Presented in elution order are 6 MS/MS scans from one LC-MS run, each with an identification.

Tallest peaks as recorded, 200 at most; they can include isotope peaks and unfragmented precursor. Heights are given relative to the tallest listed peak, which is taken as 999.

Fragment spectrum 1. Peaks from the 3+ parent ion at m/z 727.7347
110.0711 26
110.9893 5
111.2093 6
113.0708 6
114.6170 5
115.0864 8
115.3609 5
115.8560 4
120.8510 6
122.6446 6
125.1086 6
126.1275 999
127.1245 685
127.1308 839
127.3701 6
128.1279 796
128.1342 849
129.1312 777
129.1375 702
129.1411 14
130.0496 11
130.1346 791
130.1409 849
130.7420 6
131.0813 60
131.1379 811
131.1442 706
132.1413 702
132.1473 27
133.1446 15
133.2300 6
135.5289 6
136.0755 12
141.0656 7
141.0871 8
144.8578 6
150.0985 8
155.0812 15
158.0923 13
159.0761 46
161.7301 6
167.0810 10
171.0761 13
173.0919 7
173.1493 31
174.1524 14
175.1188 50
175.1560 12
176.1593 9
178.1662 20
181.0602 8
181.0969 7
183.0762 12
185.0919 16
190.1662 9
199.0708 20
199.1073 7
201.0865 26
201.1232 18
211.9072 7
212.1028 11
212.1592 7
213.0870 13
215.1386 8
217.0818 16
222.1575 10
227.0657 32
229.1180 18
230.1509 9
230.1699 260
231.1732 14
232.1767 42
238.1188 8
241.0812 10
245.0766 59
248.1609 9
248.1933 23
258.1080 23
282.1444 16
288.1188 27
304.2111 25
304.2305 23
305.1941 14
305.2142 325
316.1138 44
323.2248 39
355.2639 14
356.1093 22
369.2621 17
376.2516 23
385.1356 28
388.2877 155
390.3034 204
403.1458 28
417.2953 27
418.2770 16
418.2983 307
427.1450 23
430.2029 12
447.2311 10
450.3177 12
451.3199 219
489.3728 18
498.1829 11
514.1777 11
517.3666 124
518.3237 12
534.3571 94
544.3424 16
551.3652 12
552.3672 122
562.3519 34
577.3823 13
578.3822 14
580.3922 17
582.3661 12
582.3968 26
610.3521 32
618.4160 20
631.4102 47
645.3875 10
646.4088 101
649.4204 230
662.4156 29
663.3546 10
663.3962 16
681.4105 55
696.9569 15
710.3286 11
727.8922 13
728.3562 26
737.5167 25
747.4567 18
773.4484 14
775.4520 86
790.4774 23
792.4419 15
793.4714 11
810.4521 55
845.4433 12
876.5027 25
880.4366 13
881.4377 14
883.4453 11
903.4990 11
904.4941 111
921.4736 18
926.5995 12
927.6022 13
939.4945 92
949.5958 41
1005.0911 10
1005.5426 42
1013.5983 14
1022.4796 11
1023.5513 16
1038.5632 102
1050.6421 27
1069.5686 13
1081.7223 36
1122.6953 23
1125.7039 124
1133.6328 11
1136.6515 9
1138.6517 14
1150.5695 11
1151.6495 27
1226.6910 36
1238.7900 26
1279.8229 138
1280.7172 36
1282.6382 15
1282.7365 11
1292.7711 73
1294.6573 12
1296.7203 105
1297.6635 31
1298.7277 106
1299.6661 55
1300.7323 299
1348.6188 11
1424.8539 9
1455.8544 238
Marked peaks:
126.1275: tag reporter
127.1245: tag reporter
127.1308: tag reporter
128.1279: tag reporter
128.1342: tag reporter
129.1312: tag reporter
129.1375: tag reporter
129.1411: tag reporter
130.1346: tag reporter
130.1409: tag reporter
131.1379: tag reporter
131.1442: tag reporter
132.1413: tag reporter
132.1473: tag reporter
133.1446: tag reporter
141.0656: b2-H2O
159.0761: b2
258.1080: int. AAD
288.1188: b3
305.2142: whole tag
316.1138: int. AED
385.1356: b4-H2O
403.1458: b4
451.3199: y1
514.1777: b5-H2O
534.3571: y2-H2O
552.3672: y2
631.4102: y3-H2O
649.4204: y3
696.9569: y7 2+
1081.7223: y4
1279.8229: y6
Candidate sequences: {"SAEDEAADLPTK(+304.21)PTK(+304.21)": "99%"}
Mods: a TMTpro tag on K12 and a TMTpro tag on K15
Error: +0.0 ppm
Protein: PEST proteolytic signal-containing nuclear protein (Pcnp, Q6P8I4)
Precursor neutral mass: 2180.182 Da
Order taken from the database: S1-A2, E5-D8, P10-T11

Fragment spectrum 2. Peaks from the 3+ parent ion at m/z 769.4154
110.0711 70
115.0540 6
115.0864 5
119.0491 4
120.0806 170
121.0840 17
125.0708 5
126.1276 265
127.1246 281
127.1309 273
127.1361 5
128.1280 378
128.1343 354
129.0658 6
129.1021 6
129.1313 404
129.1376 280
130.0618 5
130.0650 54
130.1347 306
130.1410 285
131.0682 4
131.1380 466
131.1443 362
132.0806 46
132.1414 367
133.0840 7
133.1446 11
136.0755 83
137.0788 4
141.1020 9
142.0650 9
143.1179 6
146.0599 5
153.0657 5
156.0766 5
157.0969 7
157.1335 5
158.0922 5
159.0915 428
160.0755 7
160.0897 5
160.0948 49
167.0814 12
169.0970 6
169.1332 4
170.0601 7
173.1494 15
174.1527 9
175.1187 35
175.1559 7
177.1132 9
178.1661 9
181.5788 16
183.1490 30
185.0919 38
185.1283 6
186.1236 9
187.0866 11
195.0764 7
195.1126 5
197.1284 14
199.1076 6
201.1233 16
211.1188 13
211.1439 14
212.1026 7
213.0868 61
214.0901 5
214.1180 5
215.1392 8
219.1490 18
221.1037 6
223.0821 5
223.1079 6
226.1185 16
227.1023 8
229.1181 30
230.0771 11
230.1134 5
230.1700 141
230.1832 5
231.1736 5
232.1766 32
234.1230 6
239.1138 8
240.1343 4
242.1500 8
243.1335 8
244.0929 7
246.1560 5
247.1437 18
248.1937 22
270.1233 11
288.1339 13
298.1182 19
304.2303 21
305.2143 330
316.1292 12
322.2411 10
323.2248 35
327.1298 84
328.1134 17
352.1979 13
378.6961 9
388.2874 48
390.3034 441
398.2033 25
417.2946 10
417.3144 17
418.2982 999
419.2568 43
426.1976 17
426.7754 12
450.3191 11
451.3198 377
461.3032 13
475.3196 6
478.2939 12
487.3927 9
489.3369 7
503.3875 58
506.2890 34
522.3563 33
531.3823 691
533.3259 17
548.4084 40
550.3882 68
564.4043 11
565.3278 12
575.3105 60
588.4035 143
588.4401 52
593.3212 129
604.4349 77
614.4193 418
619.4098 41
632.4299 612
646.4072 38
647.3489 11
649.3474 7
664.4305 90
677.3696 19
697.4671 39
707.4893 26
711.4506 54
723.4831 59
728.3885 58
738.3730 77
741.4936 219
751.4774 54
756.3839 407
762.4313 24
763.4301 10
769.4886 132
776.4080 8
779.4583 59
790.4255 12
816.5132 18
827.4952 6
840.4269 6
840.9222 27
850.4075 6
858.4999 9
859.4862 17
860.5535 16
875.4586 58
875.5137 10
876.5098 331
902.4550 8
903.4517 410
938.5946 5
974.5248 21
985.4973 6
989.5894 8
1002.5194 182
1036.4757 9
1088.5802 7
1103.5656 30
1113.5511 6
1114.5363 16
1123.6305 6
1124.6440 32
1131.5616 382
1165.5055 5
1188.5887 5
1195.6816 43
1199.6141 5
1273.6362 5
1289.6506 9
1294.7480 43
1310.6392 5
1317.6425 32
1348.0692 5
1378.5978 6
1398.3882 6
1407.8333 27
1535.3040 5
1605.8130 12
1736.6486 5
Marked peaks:
120.0806: imm. F
121.0840: imm. F isotope
126.1276: tag reporter
127.1246: tag reporter
127.1309: tag reporter
127.1361: tag reporter
128.1280: tag reporter
128.1343: tag reporter
129.1313: tag reporter
129.1376: tag reporter
130.1347: tag reporter
130.1410: tag reporter
131.1380: tag reporter
131.1443: tag reporter
132.1414: tag reporter
133.1446: tag reporter
136.0755: imm. Y
137.0788: imm. Y isotope
159.0915: imm. W
160.0948: imm. W isotope
305.2143: whole tag
327.1298: int. PN(+0.98)N
419.2568: b1
426.1976: int. PN(+0.98)NV
451.3198: y1
478.2939: a2
506.2890: b2
550.3882: y2
565.3278: a3
575.3105: b3-H2O
593.3212: b3
664.4305: y3
728.3885: a4
738.3730: b4-H2O
756.3839: b4
762.4313: y4-NH3
763.4301: y4-NH3 isotope
779.4583: y4
859.4862: y5-NH3
875.4586: a5
876.5098: y5
903.4517: b5
974.5248: a6
985.4973: b6-NH3
989.5894: y6
1002.5194: b6
1103.5656: a7
1113.5511: b7-H2O
1114.5363: b7-NH3
1131.5616: b7
1289.6506: a8
1317.6425: b8
Candidate sequences: {"(+304.21)-NSSYFVEWIPN(+0.98)NVK(+304.21)": "95%"}
Mods: a TMTpro tag on the N-terminus, deamidation on N11 and a TMTpro tag on K14
Error: +0.2 ppm
Precursor neutral mass: 2305.224 Da
Order taken from the database: none

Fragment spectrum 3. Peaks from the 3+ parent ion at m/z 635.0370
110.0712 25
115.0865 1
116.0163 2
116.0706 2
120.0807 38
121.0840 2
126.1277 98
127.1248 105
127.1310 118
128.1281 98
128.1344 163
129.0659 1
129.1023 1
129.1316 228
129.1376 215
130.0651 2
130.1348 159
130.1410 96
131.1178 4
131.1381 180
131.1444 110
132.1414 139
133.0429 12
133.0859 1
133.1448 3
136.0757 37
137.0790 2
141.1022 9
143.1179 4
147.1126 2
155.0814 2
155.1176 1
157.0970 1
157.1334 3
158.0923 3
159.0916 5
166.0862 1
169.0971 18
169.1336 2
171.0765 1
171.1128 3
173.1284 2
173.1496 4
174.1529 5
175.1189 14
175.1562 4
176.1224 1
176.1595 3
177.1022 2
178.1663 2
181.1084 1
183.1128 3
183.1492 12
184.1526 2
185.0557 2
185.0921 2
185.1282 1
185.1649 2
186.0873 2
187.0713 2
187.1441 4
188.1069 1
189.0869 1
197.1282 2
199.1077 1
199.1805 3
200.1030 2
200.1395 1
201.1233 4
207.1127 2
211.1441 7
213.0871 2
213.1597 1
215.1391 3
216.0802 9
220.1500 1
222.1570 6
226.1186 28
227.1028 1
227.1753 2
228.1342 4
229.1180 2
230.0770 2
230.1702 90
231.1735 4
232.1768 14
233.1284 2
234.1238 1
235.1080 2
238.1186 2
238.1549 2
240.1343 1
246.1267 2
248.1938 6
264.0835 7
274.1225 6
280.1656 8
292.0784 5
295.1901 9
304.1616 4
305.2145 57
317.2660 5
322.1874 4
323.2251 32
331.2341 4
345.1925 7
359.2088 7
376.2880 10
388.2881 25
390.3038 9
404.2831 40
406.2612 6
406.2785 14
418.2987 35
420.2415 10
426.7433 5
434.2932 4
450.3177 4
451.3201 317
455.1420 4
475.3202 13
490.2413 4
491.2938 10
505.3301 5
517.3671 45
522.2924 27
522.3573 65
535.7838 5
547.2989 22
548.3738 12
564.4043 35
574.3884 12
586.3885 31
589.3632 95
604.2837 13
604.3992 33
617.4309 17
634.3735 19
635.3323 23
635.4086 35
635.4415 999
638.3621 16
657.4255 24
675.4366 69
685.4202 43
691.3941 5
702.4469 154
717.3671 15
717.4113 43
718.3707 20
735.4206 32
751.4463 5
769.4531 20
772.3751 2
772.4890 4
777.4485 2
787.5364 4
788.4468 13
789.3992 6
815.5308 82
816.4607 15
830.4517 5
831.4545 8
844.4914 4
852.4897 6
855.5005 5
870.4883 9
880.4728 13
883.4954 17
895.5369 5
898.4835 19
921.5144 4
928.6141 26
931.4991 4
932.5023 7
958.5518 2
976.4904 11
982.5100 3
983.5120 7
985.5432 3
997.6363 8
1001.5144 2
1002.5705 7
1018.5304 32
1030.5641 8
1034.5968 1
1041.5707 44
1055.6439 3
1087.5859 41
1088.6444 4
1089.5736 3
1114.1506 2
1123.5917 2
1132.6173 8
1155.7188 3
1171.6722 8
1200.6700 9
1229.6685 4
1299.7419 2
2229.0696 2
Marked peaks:
126.1277: tag reporter
127.1248: tag reporter
127.1310: tag reporter
128.1281: tag reporter
128.1344: tag reporter
129.1316: tag reporter
129.1376: tag reporter
130.1348: tag reporter
130.1410: tag reporter
131.1381: tag reporter
131.1444: tag reporter
132.1414: tag reporter
133.1448: tag reporter
158.0923: y1-NH3
159.0916: imm. W
175.1189: y1
176.1224: y1 isotope
304.1616: y2
305.2145: whole tag
390.3038: a1
418.2987: b1
490.2413: y3
517.3671: b2
586.3885: b3-H2O
604.2837: y4
604.3992: b3
657.4255: b4-H2O
675.4366: b4
717.3671: y5
772.4890: b5
830.4517: y6
931.4991: y7
1001.5144: y8-NH3
1018.5304: y8
1055.6439: b8-H2O
Candidate sequences: {"(+304.21)-LVSAPLSTIINWER": "90%"}
Mods: a TMTpro tag on the N-terminus
Error: -0.4 ppm
Precursor neutral mass: 1902.089 Da
Order taken from the database: none

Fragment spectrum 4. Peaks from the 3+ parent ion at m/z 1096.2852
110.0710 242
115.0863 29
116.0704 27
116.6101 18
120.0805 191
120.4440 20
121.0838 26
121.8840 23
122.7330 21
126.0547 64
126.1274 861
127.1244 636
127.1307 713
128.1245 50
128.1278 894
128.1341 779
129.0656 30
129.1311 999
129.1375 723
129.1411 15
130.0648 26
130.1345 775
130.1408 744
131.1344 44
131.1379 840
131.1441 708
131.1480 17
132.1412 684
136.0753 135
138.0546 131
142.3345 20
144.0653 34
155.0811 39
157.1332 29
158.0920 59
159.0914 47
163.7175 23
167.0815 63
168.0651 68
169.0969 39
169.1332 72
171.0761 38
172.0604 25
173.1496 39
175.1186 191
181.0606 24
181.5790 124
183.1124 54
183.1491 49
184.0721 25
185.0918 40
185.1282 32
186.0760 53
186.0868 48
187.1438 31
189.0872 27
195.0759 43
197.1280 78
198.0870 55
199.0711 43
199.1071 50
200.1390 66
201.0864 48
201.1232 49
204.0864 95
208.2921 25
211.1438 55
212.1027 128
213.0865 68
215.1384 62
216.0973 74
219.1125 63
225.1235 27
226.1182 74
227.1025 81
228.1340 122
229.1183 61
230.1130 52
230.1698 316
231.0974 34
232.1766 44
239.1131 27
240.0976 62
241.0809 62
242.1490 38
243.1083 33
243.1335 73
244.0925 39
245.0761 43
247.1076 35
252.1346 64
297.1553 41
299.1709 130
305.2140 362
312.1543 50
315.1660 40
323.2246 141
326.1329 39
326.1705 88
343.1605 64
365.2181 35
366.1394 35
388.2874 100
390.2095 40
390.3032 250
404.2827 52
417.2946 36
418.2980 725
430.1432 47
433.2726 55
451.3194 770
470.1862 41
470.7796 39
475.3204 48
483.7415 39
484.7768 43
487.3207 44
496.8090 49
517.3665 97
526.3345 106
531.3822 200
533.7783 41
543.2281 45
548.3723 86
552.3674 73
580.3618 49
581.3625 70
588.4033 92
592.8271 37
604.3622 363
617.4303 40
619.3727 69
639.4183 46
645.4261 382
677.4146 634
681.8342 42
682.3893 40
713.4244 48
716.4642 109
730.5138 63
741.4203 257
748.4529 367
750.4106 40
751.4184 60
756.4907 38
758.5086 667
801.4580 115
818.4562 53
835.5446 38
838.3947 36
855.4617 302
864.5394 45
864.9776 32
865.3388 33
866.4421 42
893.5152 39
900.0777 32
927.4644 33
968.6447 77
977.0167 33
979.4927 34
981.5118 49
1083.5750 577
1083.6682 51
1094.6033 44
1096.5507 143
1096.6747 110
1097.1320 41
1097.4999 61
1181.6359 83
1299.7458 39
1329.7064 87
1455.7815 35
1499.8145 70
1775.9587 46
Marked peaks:
126.1274: tag reporter
127.1244: tag reporter
127.1307: tag reporter
128.1245: tag reporter
128.1278: tag reporter
128.1341: tag reporter
129.1311: tag reporter
129.1375: tag reporter
129.1411: tag reporter
130.1345: tag reporter
130.1408: tag reporter
131.1344: tag reporter
131.1379: tag reporter
131.1441: tag reporter
131.1480: tag reporter
132.1412: tag reporter
297.1553: int. NSI-H2O
299.1709: int. INA
305.2140: whole tag
315.1660: int. NSI
326.1705: int. PLD
390.3032: a1
418.2980: b1
451.3194: y1
517.3665: b2
580.3618: y2
617.4303: a3
645.4261: b3
677.4146: y3
730.5138: a4
748.4529: y4
758.5086: b4
968.6447: b6
1083.6682: b7
1299.7458: b9
Candidate sequences: {"(+304.21)-IVQLPLDSENSINTEAVINAIAPEK(+304.21)": "90%"}
Mods: a TMTpro tag on the N-terminus and a TMTpro tag on K25
Error: +0.6 ppm
Protein: C-1-tetrahydrofolate synthase, cytoplasmic (Mthfd1, Q922D8)
Precursor neutral mass: 3285.834 Da
Order taken from the database: P5-L6, S8-E9, N10-I21

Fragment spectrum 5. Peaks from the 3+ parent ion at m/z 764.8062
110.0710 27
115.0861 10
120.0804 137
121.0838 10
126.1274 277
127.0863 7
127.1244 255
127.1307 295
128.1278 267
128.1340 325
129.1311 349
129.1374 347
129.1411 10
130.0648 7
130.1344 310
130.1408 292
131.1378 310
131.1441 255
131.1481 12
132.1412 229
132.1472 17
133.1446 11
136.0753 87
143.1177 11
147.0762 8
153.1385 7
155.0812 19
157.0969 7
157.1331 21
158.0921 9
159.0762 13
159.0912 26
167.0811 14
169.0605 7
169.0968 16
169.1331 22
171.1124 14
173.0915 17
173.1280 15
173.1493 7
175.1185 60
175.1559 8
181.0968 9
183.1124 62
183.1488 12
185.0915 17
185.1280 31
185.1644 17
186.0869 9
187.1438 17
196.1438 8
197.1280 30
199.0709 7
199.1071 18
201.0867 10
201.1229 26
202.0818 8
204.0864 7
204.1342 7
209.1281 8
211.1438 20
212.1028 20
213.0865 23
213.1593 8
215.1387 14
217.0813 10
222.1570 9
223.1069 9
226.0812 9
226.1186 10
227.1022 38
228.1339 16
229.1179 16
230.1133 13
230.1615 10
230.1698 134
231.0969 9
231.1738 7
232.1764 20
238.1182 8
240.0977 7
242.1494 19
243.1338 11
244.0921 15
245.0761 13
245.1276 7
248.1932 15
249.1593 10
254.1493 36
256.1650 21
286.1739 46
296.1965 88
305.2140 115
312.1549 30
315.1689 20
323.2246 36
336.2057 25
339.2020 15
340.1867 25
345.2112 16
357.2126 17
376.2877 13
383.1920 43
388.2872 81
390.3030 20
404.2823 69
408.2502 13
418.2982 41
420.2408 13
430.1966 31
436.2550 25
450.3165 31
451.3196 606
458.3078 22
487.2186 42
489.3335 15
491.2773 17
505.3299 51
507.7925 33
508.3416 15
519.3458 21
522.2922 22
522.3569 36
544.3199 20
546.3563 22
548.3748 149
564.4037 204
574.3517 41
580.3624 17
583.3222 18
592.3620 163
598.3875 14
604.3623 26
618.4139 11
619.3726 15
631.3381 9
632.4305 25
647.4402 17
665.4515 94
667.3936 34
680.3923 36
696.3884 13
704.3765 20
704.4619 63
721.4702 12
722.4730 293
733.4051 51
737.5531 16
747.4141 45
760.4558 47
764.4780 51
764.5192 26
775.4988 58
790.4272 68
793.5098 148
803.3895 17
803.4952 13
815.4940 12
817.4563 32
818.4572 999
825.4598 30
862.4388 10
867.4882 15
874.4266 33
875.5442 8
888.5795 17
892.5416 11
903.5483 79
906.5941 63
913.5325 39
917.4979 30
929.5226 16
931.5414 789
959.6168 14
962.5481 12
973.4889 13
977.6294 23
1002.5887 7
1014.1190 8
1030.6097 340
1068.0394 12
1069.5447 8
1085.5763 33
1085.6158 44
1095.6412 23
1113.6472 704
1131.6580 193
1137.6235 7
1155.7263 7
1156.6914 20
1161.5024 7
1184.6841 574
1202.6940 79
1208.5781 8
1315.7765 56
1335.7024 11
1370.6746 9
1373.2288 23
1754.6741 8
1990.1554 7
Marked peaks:
126.1274: tag reporter
127.1244: tag reporter
127.1307: tag reporter
128.1278: tag reporter
128.1340: tag reporter
129.1311: tag reporter
129.1374: tag reporter
129.1411: tag reporter
130.1344: tag reporter
130.1408: tag reporter
131.1378: tag reporter
131.1441: tag reporter
131.1481: tag reporter
132.1412: tag reporter
132.1472: tag reporter
133.1446: tag reporter
155.0812: int. TA-H2O
157.0969: int. SP-CO
157.1331: int. AL-CO
159.0762: int. GT
167.0811: int. SP-H2O
173.0915: int. TA
173.1280: int. VT-CO
183.1124: int. VT-H2O
185.0915: int. SP
185.1280: int. AL
185.1644: int. IV-CO
187.1438: int. TL-CO
197.1280: int. TL-H2O
199.1071: int. PE-CO
201.1229: int. VT
212.1028: int. AGT-H2O
213.1593: int. IV
215.1387: int. TL
227.1022: int. PE
230.1133: int. AGT
242.1494: int. IAG
243.1338: int. EI
256.1650: int. ALA
286.1739: int. TAL
305.2140: whole tag
340.1867: int. PEI
357.2126: int. TALA
376.2877: a1
404.2823: b1
451.3196: y1
505.3299: b2
564.4037: y2
574.3517: b3-H2O
592.3620: b3
647.4402: y3-H2O
665.4515: y3
704.4619: y4-H2O
722.4730: y4
775.4988: y5-H2O
793.5098: y5
818.4572: b5
888.5795: y6-H2O
903.5483: a6
906.5941: y6
913.5325: b6-H2O
931.5414: b6
959.6168: y7-H2O
977.6294: y7
1030.6097: b7
1113.6472: b8-H2O
1131.6580: b8
1184.6841: b9-H2O
1202.6940: b9
1315.7765: b10
Candidate sequences: {"(+304.21)-VTSPEIVTALAIAGTLK(+304.21)": "99%"}
Mods: a TMTpro tag on the N-terminus and a TMTpro tag on K17
Error: +0.3 ppm
Protein: Aconitate hydratase, mitochondrial (Aco2, Q99KI0)
Precursor neutral mass: 2291.397 Da
Order taken from the database: P4-E5

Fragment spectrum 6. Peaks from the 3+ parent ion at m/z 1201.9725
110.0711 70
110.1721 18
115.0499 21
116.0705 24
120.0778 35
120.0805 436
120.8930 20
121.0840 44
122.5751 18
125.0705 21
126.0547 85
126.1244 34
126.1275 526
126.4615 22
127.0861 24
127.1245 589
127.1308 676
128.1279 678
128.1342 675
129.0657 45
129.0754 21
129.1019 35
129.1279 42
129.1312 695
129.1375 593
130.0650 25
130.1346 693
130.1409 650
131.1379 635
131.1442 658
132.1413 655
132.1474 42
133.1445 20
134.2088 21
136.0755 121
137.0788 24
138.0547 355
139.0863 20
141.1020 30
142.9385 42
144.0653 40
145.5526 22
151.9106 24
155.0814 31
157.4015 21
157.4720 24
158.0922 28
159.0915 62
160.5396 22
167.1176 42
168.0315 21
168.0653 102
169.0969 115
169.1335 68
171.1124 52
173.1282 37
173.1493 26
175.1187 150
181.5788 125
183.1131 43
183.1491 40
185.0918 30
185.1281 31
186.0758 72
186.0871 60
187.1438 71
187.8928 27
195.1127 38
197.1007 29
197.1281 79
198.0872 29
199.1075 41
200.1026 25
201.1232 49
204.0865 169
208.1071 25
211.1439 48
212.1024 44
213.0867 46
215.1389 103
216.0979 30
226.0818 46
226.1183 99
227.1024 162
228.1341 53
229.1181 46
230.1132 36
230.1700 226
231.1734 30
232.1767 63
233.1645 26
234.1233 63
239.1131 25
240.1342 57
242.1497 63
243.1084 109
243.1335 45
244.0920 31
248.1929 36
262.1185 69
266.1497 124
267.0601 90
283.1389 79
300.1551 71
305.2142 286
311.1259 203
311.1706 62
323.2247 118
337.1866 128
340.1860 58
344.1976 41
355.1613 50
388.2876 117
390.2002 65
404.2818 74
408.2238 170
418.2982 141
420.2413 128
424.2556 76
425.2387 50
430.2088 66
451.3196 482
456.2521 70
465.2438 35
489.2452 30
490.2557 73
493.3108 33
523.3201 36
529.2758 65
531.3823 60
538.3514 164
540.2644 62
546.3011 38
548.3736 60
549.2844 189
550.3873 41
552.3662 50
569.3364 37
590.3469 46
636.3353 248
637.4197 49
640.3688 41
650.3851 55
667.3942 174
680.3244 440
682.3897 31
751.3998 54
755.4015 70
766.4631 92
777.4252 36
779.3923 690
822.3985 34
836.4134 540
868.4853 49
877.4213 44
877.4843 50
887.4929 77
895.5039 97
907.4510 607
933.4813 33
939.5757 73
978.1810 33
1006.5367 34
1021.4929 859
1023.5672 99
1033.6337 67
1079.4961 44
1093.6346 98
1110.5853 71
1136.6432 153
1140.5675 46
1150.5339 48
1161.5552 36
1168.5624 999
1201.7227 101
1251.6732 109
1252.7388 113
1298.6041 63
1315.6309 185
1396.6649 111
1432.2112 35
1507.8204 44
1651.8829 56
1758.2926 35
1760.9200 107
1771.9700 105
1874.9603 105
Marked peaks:
120.0805: imm. F
121.0840: imm. F isotope
126.1244: tag reporter
126.1275: tag reporter
127.1245: tag reporter
127.1308: tag reporter
128.1279: tag reporter
128.1342: tag reporter
129.0657: int. GA
129.1279: tag reporter
129.1312: tag reporter
129.1375: tag reporter
130.1346: tag reporter
130.1409: tag reporter
131.1379: tag reporter
131.1442: tag reporter
132.1413: tag reporter
132.1474: tag reporter
133.1445: tag reporter
141.1020: int. PA-CO
158.0922: int. AN-CO
167.1176: int. PP-CO
169.0969: int. PA
171.1124: int. TP-CO
173.1282: int. LS-CO
183.1131: int. LS-H2O
185.1281: int. AL
186.0871: int. AN
187.1438: int. LT-CO
195.1127: int. PP
197.1281: int. LT-H2O
199.1075: int. TP
201.1232: int. LS
215.1389: int. LT
228.1341: int. VGA
229.1181: int. LD
234.1233: int. NF-CO
240.1342: int. PAA
242.1497: int. LQ
243.1084: int. GAN
262.1185: int. NF
266.1497: int. PPA
300.1551: int. ALD
305.2142: whole tag
311.1706: int. PAAA
337.1866: int. PPAA
408.2238: int. PPAAA
420.2413: b1
424.2556: int. PAAAL
451.3196: y1
538.3514: y2
549.2844: b2
667.3942: y3
680.3244: b3
751.3998: a4
766.4631: y4
779.3923: b4
836.4134: b5
895.5039: y5
907.4510: b6
1006.5367: y6-NH3
1021.4929: b7
1023.5672: y6
1136.6432: y7
1140.5675: a8
1168.5624: b8
1251.6732: y8
1298.6041: b9-NH3
1315.6309: b9
1771.9700: y14
Candidate sequences: {"(+304.21)-DEMVGANFFLTLSTPPAAALDLQEVESK(+304.21) with an M+2 precursor": "99%"}
Mods: a TMTpro tag on the N-terminus and a TMTpro tag on K28
Protein: Sorting nexin-18 (Snx18, Q91ZR2)
Precursor neutral mass: 3602.896 Da (M+2 peak)
Order taken from the database: L10-T14, P15-L20

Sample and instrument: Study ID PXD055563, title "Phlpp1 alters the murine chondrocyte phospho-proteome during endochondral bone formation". This sample is of Mus musculus origin. The sample: material: chondrocytes; extract: total protein (unenriched); fraction: 08. Protease used: trypsin. MS used: Orbitrap Fusion Lumos.